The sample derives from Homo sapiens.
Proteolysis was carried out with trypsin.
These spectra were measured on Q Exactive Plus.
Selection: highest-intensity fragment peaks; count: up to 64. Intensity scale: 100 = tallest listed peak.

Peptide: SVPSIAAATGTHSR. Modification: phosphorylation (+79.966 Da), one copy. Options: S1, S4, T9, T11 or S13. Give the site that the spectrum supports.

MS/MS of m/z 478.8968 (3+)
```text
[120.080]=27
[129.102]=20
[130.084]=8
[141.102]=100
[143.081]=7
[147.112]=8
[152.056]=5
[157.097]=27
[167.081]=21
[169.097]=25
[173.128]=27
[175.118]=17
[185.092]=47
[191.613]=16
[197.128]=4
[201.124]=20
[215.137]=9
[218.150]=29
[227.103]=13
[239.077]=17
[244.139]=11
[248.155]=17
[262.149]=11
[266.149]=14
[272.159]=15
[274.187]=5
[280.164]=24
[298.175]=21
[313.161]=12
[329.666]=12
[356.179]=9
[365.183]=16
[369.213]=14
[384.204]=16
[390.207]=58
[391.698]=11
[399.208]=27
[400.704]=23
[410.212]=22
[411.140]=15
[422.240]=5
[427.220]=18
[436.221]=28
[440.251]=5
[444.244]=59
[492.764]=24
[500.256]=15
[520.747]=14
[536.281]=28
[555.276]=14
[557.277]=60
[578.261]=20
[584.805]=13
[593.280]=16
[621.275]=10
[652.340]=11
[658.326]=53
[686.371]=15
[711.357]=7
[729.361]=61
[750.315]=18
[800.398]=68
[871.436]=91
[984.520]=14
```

The modification is located at S1, i.e. S[Phospho]VPSIAAATGTHSR. ion(s): y11++ at 536.281 and y12++ at 584.805 | fits: S1 | does not fit: S4. The evidence from y7 at 729.361, y8 at 800.398 and y9 at 871.436 fits S1 and not T9. The evidence from y7 at 729.361, y8 at 800.398 and y9 at 871.436 fits S1 and not T11.

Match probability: 99%
Marked peaks: internal AA at 143.081, internal PS-CO at 157.097, internal PS-H2O at 167.081, b2-H3PO4 at 169.097, internal SI-CO at 173.128, y1 at 175.118, internal PS at 185.092, internal VP at 197.128, internal SI at 201.124, a2 at 239.077, y2-H2O at 244.139, y2 at 262.149, b3-H3PO4 at 266.149, internal SIA at 272.159, internal PSI-H2O at 280.164, internal PSI at 298.175, y6++ at 329.666, y7-H2O++ at 356.179, y7++ at 365.183, internal PSIA at 369.213, y12+++ at 390.207, y8-H2O++ at 391.698, y3 at 399.208, y8++ at 400.704, y9-H2O++ at 427.220, y9++ at 436.221, internal PSIAA at 440.251, y10++ at 492.764, y4 at 500.256, y11++ at 536.281, y5 at 557.277, b12-H2O++ at 578.261, y12++ at 584.805, y6 at 658.326, y7-H2O at 711.357, y7 at 729.361, y8 at 800.398, y9 at 871.436, y10 at 984.520